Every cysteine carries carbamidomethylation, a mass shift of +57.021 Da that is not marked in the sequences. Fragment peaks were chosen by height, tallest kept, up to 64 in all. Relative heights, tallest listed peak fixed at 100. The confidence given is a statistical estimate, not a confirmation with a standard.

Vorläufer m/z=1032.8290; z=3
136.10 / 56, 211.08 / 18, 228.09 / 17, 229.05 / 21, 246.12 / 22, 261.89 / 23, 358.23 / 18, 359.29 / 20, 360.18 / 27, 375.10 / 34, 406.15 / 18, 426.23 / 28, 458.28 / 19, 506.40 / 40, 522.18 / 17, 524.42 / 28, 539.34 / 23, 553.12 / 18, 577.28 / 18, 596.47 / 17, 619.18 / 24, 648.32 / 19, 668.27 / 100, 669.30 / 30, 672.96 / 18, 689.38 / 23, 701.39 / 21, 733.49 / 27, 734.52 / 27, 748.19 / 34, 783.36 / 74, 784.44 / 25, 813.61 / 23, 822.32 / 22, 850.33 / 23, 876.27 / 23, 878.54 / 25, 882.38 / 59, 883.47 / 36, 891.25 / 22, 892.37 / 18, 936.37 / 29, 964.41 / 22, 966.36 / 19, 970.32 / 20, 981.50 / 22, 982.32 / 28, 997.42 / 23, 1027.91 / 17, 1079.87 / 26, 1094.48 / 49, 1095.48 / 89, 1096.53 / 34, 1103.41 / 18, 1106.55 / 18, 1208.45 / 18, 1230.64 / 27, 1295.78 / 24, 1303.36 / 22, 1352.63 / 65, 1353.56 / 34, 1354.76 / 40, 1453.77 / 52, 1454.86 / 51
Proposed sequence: MNLM[+15.9949]IVGDGM[+15.9949]YATTITGSLNVVDGSTTFR
P(correct): 85%
Also possible: M[+15.9949]NLMIVGDGM[+15.9949]YATTITGSLNVVDGSTTFR (10%)
The peaks do not settle the modification site.
Modifications: oxidation on M4 and oxidation on M10; Elemental formula: C131H214N34O46S3; Mass error: +1.2 ppm; Cleavages seen: 15 of 28; Residues the ladder does not order: M1-N2, V6-M10, Y11-I15, G24-S25, T26-R29
Ions assigned for the first candidate:
* 136.10 = imm Y
* 228.09 = b2-18
* 229.05 = b2-17
* 246.12 = b2
* 359.29 = b3
* 406.15 = y3-17
* 506.40 = b4
* 524.42 = y4
* 619.18 = b5
* 648.32 = y12^2+
* 668.27 = y6
* 669.30 = y6 iso1
* 701.39 = b6-17
* 783.36 = y7
* 784.44 = y7 iso1
* 813.61 = b15-18^2+
* 822.32 = b15^2+
* 882.38 = y8
* 883.47 = y8 iso1
* 964.41 = y9-17
* 981.50 = y9
* 1094.48 = b10
* 1095.48 = y10
* 1096.53 = y10 iso1
* 1208.45 = y11
* 1230.64 = y24-18^2+
* 1295.78 = y12
* 1352.63 = y13
* 1353.56 = y13 iso1
* 1453.77 = y14
* 1454.86 = y14 iso1

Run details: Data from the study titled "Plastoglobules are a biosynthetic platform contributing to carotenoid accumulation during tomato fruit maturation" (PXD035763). The specimen is from Solanum lycopersicum. Conditions of this sample: strain: Micro-Tom; material: fruit plastoglobules. The digestion used trypsin. Which instrument? Orbitrap Exploris 480. Fragment m/z values are accurate only to about 0.5.